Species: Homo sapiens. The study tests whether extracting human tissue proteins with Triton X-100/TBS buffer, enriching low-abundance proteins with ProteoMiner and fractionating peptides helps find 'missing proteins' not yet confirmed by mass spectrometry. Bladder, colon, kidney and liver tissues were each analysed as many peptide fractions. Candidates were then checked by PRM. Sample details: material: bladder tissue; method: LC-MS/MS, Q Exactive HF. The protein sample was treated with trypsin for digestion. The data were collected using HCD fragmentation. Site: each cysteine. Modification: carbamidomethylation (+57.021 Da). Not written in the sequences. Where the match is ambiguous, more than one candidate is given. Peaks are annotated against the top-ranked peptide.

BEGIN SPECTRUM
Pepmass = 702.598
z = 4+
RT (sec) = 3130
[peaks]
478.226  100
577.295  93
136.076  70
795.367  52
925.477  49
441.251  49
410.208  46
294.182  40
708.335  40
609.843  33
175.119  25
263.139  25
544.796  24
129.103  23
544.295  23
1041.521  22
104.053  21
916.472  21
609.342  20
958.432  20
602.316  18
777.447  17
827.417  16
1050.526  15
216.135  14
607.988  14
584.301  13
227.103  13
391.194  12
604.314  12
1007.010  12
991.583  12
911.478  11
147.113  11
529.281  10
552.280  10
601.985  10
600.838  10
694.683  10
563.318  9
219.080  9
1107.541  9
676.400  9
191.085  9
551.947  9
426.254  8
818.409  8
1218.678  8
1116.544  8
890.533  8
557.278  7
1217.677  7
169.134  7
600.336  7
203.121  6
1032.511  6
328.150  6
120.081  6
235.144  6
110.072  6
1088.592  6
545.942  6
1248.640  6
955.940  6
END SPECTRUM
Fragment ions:
m/z 175.119: y1
m/z 391.194: y3
m/z 478.226: y4
m/z 577.295: y5
m/z 708.335: y6
m/z 795.367: y7
m/z 958.432: y8
m/z 955.940: y17^2
m/z 602.316: b5
m/z 827.417: b15^2
m/z 551.947: b15^3
m/z 584.301: b16^3
m/z 925.477: b17^2
m/z 1007.010: b18^2
m/z 1050.526: b19^2
m/z 818.409: b15-H2O^2
m/z 916.472: b17-H2O^2
m/z 1041.521: b19-H2O^2
m/z 1107.541: b20-NH3^2
m/z 191.085: SM-CO internal
m/z 216.135: SK internal
m/z 219.080: SM internal
m/z 235.144: VY-CO internal
m/z 263.139: VY internal
m/z 104.053: imm M
m/z 110.072: imm H
m/z 120.081: imm F
m/z 136.076: imm Y
m/z 552.280: b15^3 M+1
Interpretation: EESKKPVVTFQAHDGPVYSMVSTDR
P(correct): 90%
Formula: C122H191N33O41S | Monoisotopic mass: 2806.3596 Da | Matched intensity: 59% | From protein: THO complex subunit 6 (THOC6, Q86W42) | Residues: 63-87 | Neutral mass: 2806.363 Da | Stretches of unproven order: E1-K5, P6-V8, T9-G15, T23-D24